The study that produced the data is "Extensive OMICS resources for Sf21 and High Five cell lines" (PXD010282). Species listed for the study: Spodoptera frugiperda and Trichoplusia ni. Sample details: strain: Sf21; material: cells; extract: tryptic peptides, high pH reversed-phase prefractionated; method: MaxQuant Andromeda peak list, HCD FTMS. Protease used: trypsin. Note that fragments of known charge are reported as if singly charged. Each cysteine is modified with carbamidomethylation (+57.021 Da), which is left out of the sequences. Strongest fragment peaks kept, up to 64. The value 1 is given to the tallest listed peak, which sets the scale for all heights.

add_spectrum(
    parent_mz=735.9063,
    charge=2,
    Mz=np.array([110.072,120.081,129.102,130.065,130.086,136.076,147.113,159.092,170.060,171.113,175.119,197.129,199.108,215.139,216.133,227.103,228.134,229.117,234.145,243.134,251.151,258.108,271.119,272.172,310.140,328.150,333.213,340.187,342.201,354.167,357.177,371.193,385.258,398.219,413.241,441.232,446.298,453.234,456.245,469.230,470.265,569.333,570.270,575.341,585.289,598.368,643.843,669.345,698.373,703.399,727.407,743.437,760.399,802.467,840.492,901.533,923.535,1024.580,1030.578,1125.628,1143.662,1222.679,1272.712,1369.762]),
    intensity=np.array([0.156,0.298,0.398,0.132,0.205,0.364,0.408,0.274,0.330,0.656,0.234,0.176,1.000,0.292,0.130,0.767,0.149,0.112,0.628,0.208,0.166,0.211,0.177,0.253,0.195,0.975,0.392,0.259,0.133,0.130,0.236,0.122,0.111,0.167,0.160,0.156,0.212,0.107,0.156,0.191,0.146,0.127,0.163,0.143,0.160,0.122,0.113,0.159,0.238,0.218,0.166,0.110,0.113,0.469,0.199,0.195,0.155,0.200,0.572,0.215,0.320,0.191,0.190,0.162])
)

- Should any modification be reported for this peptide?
  None to report.

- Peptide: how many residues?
  Peptide length = 13 residues.

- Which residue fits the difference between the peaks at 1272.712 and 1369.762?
  The gap equals 97.050 and corresponds to proline (P), which has a residue mass of 97.053.

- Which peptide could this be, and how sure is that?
  #1 TPEIEVVQEIVSK (near certain)

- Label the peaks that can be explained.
  129.102 = y1-18; 130.086 = y1-17; 147.113 = y1; 171.113 = a2; 199.108 = b2; 215.139 = EI-28 internal; 216.133 = y2-18; 227.103 = PE internal; 228.134 = VQ internal; 229.117 = EV internal; 234.145 = y2; 243.134 = EI internal; 258.108 = QE internal; 310.140 = b3-18; 328.150 = b3; 333.213 = y3; 340.187 = PEI internal; 342.201 = IEV internal; 357.177 = VQE internal; 371.193 = QEI internal; 413.241 = a4; 441.232 = b4; 446.298 = y4; 456.245 = EVVQ internal; 469.230 = PEIE internal; 575.341 = y5; 669.345 = b6; 703.399 = y6; 802.467 = y7; 901.533 = y8; 1030.578 = y9; 1143.662 = y10; 1272.712 = y11; 1369.762 = y12

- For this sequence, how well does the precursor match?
  That is an error of +0.2 ppm, since the calculated m/z is 735.9061.